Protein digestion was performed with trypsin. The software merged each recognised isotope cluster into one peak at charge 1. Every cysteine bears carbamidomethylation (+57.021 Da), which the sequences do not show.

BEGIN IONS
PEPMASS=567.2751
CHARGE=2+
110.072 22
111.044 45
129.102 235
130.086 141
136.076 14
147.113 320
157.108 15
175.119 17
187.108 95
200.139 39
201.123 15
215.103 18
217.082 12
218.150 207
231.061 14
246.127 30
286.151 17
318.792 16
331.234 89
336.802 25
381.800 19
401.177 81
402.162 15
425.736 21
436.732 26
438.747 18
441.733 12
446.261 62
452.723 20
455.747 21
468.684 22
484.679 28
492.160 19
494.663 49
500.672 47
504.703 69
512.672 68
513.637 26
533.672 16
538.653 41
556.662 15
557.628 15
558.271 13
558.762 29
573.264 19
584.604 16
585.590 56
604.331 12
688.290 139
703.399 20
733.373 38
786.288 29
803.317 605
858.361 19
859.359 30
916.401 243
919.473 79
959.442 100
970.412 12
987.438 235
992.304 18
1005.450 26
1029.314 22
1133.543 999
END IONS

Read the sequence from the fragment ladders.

Precursor record: m/z 567.2751 | charge 2+ | neutral mass 1132.536 Da.

In the y series, reading runs from the C-terminus and begins at water plus a proton (19.018):
y1 147.113: +128.095 = K
y2 218.150: +71.037 = A
y3 331.234: +113.084 = L/I
y4 446.261: +115.027 = D
y 733.373: +287.112 = a mass that would fit T + W
Delta (MH+ - last y): 400.17 = residues not identified by this step

Starting from a proton (1.007), the b series reads from the N-terminus:
b2 286.151: +285.144 = a mass that would fit E + R, or V + W
b3 401.177: +115.026 = D
b5 573.264: +172.087 = a mass that would fit A + T
b6 688.290: +115.026 = D
b7 803.317: +115.027 = D
b8 916.401: +113.084 = L/I
b9 987.438: +71.037 = A
MH+ minus water minus the last b ion: 128.09 = K

Putting the steps together: [gap 285.144]D[gap 172.087]DDLAK. This is not a full sequence. Leu and Ile weigh the same, so both are written L.

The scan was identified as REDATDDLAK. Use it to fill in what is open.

- RE: calculated 285.144, observed 285.144
- AT: calculated 172.085, observed 172.087
The peptide's calculated mass is 1132.536 Da.

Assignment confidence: near certain
Peak annotations: 129.102 y1-H2O, 130.086 y1-NH3, 147.113 y1, 200.139 y2-H2O, 201.123 y2-NH3, 217.082 int(TD), 218.150 y2, 231.061 int(DD), 286.151 b2, 331.234 y3, 401.177 b3, 402.162 b7 2+, 446.261 y4, 558.271 parent-H2O 2+, 558.762 parent-NH3 2+, 573.264 b5, 688.290 b6, 733.373 y7, 786.288 b7-NH3, 803.317 b7, 916.401 b8, 959.442 a9, 970.412 b9-NH3, 987.438 b9, 1133.543 parent